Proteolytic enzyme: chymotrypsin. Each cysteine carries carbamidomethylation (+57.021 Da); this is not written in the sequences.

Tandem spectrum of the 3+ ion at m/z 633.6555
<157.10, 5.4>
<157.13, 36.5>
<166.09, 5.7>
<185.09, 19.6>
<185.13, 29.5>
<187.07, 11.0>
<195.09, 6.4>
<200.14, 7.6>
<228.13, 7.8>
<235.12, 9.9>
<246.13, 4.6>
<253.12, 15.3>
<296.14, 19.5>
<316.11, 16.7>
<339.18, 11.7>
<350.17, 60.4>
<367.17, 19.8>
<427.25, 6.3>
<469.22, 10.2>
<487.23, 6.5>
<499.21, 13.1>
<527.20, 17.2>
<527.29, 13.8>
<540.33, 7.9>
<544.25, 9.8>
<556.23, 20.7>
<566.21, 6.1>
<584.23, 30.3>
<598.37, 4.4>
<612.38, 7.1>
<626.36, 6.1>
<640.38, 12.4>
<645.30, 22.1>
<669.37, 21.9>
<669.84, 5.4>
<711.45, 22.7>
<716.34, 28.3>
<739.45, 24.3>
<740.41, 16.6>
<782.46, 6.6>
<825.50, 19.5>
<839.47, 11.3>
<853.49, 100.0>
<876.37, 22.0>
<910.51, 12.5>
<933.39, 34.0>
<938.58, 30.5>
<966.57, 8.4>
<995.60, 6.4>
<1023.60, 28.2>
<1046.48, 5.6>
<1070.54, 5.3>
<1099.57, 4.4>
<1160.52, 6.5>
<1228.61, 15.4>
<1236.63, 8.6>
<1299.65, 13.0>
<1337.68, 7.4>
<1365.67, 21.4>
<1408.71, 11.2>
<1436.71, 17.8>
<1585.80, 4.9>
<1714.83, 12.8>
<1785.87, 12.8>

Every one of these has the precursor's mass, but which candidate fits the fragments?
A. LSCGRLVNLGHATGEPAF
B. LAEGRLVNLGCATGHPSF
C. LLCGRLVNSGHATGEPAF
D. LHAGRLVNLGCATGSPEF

Candidate B. Per candidate, the matched b and y ions number 2 for A, 22 for B, 5 for C and 2 for D.

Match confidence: 0.99
Labelled peaks: 166.09 is y1; 253.12 is y2; 350.17 is y3; 487.23 is y4; 544.25 is y5; 645.30 is y6; 716.34 is y7; 876.37 is y8; 933.39 is y9; 1046.48 is y10; 1160.52 is y11; 1585.80 is y15; 1714.83 is y16; 1785.87 is y17; 185.13 is b2; 527.29 is b5; 640.38 is b6; 739.45 is b7; 853.49 is b8; 427.25 is b8²⁺; 966.57 is b9; 1023.60 is b10; 469.22 is y4-H2O; 669.84 is b13-NH3²⁺; 157.13 is a2; 612.38 is a6; 711.45 is a7; 825.50 is a8; 938.58 is a9; 995.60 is a10; 157.10 is PS-CO internal; 185.09 is PS internal; 187.07 is EG internal; 195.09 is GH internal; 200.14 is NL-CO internal; 228.13 is NL internal; 235.12 is HP internal; 296.14 is TGH internal; 367.17 is ATGH internal